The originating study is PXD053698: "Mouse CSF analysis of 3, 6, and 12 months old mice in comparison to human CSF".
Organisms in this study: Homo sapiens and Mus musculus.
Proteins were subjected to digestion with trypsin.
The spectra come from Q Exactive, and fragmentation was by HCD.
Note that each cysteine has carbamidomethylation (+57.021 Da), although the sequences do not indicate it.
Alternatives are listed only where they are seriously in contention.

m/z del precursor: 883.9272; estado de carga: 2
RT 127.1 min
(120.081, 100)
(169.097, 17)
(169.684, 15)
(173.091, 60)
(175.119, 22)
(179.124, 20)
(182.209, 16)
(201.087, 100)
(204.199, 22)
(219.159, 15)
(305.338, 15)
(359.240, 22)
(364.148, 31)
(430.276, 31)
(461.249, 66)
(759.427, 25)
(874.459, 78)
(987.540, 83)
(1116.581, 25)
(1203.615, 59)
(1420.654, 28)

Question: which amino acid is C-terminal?
Arginine, i.e. R.

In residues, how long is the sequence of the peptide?
16 residues long.

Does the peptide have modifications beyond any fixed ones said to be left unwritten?
None to report.

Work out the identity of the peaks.
175.12 [y1 +R]; 359.24 [y3 +AL]; 430.28 [y4 +A]; 759.43 [y7 +SEI]; 874.46 [y8 +D]; 987.54 [y9 +I]; 1116.58 [y10 +E]; 1203.62 [y11 +S]; 201.09 [b2 +AE]; 173.09 [a2]; 364.15 [internal FDT]; 120.08 [F immonium]

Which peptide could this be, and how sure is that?
AEFDTSEIDSEIAALR, probability 99%